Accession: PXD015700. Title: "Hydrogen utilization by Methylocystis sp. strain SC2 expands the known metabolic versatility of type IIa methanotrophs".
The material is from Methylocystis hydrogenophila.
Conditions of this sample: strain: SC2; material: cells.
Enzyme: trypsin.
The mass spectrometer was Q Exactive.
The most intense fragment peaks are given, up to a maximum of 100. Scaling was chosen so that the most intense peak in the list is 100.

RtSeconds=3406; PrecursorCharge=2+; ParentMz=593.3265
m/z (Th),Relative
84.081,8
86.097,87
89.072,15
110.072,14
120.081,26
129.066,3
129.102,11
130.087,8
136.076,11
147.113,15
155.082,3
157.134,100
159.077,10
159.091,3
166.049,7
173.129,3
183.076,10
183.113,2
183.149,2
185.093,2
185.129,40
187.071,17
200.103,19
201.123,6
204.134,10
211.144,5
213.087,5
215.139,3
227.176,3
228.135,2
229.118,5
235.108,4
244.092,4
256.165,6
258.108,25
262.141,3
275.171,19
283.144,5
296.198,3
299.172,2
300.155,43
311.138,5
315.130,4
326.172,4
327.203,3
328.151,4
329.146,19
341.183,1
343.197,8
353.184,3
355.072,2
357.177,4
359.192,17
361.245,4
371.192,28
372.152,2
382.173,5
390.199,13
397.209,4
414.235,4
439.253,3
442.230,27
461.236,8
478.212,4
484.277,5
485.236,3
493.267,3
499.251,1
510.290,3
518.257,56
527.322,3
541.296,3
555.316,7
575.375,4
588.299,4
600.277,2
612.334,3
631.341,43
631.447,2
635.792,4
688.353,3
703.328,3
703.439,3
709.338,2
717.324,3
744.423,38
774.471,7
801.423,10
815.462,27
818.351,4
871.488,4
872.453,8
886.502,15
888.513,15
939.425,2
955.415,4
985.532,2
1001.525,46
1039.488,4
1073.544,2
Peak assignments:
ion	m/z
y1 +K	147.113
y2 +G	204.134
y3 +A	275.171
y4 +D	390.199
y5 +A	461.236
y6 +G	518.257
y7 +I	631.341
y8 +L	744.423
y9 +A	815.462
y10 +A	886.502
y11 +D	1001.525
b2 +AI	185.129
b3 +D	300.155
b4 +A	371.192
b5 +A	442.230
b6 +L	555.316
y1-H2O	129.102
y1-NH3	130.087
b4-H2O	353.184
a2	157.134
a4	343.197
a5	414.235
a6	527.322
GA internal	129.066
DA-CO internal	159.077
DA internal	187.071
ID-CO internal	201.123
LI internal	227.176
ID internal	229.118
GAD internal	244.092
AAL internal	256.165
DAA internal	258.108
GADA internal	315.130
IGAD internal	357.177
immonium K-NH3	84.081
immonium L/I	86.097
Peptide call: AIDAALIGADAGK, 0.99
Elemental formula: C51H88N14O18
Calculated monoisotopic mass: 1184.6401 Da
Precursor mass error: -1.4 ppm
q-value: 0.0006
Precursor neutral mass: 1184.638 Da
Termini: one end was not made by the enzyme
Residues the ladder does not order: A1-I2